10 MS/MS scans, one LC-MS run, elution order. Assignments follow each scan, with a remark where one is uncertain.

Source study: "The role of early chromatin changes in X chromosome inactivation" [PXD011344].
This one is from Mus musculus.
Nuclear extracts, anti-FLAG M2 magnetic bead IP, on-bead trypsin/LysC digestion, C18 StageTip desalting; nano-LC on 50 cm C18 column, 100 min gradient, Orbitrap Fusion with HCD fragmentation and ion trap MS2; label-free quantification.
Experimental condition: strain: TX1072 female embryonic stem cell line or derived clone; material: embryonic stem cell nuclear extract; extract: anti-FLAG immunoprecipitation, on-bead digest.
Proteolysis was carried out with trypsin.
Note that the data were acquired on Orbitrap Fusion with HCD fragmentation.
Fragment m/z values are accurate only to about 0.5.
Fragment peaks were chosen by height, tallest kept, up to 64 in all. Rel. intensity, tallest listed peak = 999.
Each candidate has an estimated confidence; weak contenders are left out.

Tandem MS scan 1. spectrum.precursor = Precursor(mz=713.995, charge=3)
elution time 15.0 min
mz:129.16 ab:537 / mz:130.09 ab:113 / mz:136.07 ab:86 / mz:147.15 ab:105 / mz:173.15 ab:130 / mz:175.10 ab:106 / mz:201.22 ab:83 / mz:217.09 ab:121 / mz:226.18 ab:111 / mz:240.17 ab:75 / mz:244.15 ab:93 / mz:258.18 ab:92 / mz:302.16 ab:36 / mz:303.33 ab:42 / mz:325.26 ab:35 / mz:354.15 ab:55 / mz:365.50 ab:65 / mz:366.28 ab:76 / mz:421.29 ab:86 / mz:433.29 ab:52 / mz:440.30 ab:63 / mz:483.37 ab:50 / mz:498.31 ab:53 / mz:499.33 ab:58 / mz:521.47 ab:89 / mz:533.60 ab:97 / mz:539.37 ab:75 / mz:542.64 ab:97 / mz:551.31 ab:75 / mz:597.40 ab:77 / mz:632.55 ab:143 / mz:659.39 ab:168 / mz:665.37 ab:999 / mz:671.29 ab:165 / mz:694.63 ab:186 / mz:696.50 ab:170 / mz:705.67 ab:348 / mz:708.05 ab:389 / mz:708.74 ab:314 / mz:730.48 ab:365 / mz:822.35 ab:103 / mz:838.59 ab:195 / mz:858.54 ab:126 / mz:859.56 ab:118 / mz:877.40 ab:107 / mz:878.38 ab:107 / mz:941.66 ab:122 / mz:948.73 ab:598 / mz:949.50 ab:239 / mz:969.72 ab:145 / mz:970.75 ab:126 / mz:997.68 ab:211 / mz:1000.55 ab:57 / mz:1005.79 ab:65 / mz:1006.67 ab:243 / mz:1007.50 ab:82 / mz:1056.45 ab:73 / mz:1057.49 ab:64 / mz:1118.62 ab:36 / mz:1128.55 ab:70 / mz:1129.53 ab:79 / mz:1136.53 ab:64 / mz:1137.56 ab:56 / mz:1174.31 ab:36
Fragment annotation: 708.05: parent-H2O+++, 730.48: y7, 705.67: b13++, 696.50: b13-H2O++, 969.72: b9 or y9-NH3, 632.55: b12-H2O++, 858.54: y8, 217.09: b2, 175.10: y1, 533.60: y10-H2O++, 542.64: y10++, 421.29: b8++, 201.22: b4++, 1056.45: b10, 1136.53: b11-NH3, 1137.56: b11-NH3 13C, 498.31: b5-H2O
Top candidate: SEPSDHSTQSPQQPSNGSLR selected as M+1
Chance of being right: 40%
Neutral mass: 2138.963 Da (M+1 peak)

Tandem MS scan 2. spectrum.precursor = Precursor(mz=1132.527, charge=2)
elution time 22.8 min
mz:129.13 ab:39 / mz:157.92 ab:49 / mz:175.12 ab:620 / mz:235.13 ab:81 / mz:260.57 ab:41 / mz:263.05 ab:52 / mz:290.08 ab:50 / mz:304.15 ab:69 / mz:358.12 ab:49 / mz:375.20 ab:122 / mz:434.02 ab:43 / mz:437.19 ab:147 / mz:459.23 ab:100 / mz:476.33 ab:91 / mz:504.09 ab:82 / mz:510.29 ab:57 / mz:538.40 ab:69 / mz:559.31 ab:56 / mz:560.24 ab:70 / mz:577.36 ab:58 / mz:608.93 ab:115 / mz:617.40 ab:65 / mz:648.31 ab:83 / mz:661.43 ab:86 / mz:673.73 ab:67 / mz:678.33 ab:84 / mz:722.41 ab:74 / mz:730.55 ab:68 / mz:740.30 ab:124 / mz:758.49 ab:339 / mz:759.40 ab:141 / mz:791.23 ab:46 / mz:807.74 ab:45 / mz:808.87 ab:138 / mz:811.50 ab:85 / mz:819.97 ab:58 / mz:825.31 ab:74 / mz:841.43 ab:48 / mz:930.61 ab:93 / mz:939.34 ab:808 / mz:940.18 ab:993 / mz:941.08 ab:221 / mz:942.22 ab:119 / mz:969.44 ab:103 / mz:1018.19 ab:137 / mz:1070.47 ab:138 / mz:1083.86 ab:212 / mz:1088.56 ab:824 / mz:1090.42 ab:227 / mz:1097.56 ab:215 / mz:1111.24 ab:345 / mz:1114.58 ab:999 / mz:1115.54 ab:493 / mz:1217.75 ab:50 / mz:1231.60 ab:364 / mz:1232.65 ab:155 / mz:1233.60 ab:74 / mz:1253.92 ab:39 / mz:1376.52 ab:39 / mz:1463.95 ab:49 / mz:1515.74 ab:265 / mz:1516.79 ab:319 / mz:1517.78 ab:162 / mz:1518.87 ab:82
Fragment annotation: no assignments
Top candidate: not identified
Neutral mass: 2263.039 Da

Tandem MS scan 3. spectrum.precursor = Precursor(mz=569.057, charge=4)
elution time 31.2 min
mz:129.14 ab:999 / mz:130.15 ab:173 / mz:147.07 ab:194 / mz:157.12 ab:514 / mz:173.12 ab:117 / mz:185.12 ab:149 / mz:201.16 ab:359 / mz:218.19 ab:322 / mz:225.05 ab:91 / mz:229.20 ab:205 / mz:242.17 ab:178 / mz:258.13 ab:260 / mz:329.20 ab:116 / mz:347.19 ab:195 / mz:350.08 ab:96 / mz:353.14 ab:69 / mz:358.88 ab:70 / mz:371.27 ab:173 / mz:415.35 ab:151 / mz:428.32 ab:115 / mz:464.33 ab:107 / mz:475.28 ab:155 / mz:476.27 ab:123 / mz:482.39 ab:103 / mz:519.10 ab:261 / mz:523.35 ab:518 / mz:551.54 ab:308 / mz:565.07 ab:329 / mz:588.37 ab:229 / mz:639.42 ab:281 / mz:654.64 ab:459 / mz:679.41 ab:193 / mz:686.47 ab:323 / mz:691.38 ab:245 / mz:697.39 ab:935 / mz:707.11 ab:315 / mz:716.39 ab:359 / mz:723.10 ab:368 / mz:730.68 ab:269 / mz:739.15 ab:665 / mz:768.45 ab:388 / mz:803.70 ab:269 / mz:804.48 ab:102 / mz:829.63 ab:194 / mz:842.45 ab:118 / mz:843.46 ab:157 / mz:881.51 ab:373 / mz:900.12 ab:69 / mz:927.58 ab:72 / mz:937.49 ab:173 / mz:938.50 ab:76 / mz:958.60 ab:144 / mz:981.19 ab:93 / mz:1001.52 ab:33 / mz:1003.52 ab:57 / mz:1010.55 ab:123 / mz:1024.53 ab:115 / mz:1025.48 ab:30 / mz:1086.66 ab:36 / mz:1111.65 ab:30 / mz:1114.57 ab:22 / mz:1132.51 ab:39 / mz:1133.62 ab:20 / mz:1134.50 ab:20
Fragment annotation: no assignments
Top candidate: no confident match
Neutral mass: 2272.199 Da

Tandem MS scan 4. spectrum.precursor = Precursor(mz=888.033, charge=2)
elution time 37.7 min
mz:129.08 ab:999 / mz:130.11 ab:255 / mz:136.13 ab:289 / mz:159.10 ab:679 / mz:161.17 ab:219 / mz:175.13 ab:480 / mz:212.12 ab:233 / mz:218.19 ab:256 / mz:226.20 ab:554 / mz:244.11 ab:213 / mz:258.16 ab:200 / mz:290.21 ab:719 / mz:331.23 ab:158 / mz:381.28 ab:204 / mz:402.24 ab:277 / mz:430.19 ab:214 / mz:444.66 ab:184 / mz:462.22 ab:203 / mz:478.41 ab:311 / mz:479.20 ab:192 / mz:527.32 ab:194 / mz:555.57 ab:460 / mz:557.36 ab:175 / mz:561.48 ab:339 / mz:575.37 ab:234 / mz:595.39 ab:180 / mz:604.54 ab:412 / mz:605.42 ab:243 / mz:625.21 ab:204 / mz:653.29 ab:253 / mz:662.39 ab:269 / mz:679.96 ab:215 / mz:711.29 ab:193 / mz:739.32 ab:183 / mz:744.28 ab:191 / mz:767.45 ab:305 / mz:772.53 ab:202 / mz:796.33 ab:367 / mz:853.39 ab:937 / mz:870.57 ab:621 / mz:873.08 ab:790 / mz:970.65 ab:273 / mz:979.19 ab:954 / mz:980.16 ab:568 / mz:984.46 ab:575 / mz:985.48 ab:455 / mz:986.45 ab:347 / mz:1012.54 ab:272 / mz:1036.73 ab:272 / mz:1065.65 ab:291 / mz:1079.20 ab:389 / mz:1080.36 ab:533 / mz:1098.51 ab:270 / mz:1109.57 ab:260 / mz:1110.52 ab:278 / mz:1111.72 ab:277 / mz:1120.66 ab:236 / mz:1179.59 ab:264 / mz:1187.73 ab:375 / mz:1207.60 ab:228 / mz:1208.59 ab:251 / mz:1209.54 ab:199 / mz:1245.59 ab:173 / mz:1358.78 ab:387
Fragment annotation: no assignments
Top candidate: no reliable match
Neutral mass: 1774.051 Da

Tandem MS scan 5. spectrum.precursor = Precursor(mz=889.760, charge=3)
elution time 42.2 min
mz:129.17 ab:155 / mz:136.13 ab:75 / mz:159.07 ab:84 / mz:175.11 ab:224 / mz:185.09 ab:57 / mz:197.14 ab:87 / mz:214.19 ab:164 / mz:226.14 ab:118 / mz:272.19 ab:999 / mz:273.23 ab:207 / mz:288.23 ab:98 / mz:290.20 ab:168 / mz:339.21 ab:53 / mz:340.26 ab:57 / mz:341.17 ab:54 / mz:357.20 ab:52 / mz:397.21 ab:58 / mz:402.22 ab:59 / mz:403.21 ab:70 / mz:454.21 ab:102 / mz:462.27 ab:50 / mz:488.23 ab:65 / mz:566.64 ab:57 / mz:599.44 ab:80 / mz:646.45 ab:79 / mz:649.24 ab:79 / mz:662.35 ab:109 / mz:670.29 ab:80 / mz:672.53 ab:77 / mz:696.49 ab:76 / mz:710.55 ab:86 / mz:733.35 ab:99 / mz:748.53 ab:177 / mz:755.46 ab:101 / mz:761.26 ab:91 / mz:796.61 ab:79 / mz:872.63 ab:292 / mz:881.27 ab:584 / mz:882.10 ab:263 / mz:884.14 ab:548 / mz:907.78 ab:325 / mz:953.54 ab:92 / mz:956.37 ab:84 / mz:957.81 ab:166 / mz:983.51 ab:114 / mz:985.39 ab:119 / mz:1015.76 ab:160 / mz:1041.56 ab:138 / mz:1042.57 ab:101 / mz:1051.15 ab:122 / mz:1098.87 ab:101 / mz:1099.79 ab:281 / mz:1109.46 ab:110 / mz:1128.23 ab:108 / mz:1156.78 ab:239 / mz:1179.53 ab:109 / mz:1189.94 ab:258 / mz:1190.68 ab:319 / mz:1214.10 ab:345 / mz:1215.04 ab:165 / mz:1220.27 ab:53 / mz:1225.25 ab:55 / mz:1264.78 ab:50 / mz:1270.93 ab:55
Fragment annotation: 272.19: y2, 884.14: parent-H2O+++, 175.11: y1, 1041.56: b19++, 454.21: b4-H2O or b13+++, 1098.87: y20++, 357.20: a3
Top candidate: QQQSSGRGHQGAHHEQGRDSARPR
Chance of being right: 70%
Lower-ranked matches: QLDGGPADESGPRPVQYVESTPDPR, 5%
The evidence is split between these peptides.
Neutral mass: 2666.258 Da

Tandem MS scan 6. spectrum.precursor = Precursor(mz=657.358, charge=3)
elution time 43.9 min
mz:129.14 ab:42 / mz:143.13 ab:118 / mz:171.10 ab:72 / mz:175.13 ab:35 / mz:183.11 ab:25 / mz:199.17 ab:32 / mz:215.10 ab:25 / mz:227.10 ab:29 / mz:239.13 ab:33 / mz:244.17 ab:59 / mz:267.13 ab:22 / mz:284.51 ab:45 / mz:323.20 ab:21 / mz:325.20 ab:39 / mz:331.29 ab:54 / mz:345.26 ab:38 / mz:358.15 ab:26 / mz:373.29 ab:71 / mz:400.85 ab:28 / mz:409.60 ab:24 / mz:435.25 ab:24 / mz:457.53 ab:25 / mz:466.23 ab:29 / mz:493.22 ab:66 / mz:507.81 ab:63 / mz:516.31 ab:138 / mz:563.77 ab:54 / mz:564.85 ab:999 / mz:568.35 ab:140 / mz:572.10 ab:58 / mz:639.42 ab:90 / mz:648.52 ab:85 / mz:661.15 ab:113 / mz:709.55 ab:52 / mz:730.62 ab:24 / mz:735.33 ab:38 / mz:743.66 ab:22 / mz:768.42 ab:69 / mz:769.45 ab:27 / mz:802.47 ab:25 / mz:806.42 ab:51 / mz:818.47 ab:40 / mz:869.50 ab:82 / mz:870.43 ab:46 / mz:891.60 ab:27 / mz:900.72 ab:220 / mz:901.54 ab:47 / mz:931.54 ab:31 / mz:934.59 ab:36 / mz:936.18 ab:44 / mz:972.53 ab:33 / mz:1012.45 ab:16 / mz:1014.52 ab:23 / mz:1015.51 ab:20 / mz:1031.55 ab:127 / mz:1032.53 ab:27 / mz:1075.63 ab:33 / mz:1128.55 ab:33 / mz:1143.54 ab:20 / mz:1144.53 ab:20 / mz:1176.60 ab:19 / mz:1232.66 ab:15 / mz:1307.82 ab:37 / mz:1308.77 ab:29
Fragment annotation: no assignments
Top candidate: unidentified
Neutral mass: 1969.052 Da

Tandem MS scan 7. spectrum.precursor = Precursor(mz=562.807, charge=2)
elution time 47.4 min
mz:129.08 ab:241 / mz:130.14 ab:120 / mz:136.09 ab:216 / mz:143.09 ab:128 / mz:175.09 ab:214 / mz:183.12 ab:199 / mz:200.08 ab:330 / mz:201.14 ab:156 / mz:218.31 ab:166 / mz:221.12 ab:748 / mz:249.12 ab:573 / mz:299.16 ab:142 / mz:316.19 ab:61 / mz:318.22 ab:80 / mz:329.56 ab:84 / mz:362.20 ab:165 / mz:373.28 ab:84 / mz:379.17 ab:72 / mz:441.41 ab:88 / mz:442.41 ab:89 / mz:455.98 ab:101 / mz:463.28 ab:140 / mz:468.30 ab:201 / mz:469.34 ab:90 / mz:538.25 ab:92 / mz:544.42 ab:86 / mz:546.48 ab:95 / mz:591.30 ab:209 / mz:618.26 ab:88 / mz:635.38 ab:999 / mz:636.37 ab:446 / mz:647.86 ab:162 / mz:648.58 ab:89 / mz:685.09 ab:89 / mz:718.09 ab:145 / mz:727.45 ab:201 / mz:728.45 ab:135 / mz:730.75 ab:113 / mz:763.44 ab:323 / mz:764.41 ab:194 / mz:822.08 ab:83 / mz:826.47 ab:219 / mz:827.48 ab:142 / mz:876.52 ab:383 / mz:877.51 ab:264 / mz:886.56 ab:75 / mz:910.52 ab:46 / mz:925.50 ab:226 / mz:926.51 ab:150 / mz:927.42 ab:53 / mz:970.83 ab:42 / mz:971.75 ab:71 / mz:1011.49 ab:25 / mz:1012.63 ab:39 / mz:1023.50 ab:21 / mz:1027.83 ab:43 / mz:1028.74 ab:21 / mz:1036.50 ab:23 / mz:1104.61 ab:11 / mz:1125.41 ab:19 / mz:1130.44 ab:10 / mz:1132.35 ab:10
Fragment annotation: 635.38: y5, 221.12: a2, 249.12: b2, 636.37: y5 13C, 876.52: y7, 763.44: y6, 877.51: y7 13C, 136.09: imm Y, 175.09: y1, 764.41: y6 13C, 362.20: b3, 538.25: y4, 318.22: y5++, 1023.50: y8
Top candidate: TFLQPSYLR
Chance of being right: 90%
Matched intensity: 47%
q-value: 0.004
Taxon: Mus musculus
Neutral mass: 1123.599 Da

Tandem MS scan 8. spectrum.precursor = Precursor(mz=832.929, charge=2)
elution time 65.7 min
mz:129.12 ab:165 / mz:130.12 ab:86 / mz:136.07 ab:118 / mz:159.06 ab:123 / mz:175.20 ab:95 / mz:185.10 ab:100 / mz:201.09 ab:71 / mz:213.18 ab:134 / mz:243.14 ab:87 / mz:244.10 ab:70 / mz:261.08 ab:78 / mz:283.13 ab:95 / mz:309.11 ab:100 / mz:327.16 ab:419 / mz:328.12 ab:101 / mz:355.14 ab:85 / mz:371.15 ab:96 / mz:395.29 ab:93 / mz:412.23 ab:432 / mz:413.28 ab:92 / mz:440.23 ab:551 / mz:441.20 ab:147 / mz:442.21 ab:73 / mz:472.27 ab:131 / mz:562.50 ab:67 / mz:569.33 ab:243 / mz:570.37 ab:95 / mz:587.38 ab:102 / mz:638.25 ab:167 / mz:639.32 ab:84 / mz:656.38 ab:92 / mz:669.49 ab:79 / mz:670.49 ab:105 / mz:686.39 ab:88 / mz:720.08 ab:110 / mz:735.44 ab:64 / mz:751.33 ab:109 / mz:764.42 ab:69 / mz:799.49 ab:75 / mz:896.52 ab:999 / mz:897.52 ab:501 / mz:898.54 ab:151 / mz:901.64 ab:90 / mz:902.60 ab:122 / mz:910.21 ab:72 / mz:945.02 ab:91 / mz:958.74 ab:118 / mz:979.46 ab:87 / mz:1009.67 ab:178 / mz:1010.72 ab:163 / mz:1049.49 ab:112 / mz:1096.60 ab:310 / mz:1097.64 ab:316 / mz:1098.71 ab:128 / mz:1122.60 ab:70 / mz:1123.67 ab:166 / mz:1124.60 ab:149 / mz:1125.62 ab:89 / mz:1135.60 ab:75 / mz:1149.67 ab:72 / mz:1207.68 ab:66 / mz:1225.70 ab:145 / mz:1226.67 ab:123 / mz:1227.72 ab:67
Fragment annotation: 896.52: y7, 897.52: y7 13C, 1009.67: y8, 638.25: b6-H2O or b11++, 213.18: b2, 136.07: imm Y, 185.10: a2, 175.20: y1, 656.38: b6, 764.42: y6-NH3
Top candidate: VIKEGEIDLNYDTR
Chance of being right: 25%
Neutral mass: 1663.843 Da

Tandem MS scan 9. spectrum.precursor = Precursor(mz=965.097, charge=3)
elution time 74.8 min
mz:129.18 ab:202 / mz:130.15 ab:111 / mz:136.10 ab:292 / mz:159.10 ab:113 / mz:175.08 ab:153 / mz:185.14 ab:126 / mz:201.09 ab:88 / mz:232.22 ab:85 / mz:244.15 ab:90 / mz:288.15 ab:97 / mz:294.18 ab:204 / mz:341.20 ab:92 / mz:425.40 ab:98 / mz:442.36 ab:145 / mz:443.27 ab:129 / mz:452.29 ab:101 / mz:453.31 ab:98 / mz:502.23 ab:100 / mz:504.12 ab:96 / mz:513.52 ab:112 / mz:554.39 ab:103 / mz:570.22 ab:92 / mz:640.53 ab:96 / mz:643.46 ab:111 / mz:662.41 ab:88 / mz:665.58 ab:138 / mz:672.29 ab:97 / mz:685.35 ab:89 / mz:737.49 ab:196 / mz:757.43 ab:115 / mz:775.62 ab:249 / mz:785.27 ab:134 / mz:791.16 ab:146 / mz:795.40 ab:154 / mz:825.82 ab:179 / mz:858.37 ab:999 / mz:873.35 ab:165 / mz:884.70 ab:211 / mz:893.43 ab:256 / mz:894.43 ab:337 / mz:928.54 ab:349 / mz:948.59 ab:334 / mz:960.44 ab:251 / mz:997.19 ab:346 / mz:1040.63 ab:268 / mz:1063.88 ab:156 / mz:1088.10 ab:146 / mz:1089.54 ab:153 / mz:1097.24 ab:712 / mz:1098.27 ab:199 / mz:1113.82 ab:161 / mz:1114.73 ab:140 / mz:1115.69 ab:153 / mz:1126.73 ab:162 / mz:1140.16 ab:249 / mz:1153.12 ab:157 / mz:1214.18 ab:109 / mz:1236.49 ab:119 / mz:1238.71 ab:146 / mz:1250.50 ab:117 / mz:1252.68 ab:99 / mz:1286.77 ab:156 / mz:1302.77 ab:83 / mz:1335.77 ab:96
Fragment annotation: no assignments
Top candidate: unassigned
Neutral mass: 2892.269 Da

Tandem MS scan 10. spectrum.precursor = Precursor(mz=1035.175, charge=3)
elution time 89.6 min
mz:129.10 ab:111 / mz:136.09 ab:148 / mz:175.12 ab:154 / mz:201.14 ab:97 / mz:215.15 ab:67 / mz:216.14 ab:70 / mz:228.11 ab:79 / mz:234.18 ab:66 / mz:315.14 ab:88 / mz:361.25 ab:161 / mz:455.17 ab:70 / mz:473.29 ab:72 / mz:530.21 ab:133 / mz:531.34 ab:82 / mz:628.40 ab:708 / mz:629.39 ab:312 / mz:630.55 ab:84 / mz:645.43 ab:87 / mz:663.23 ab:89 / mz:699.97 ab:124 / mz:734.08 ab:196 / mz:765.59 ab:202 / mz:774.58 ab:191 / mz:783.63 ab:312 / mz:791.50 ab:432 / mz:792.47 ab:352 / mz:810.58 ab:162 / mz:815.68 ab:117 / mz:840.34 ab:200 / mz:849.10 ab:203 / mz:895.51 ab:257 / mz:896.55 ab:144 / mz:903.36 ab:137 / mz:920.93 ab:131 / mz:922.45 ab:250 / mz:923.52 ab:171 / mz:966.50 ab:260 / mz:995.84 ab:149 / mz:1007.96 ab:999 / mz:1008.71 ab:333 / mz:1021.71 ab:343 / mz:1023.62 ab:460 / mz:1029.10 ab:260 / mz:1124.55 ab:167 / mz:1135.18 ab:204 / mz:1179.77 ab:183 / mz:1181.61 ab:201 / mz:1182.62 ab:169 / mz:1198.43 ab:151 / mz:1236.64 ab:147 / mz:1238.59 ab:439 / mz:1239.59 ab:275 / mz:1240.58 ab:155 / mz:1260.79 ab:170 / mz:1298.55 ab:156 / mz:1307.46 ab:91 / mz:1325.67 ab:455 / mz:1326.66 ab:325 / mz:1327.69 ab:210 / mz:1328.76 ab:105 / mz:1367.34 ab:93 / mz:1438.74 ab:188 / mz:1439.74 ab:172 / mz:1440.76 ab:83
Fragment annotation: no assignments
Top candidate: none found
Neutral mass: 3102.503 Da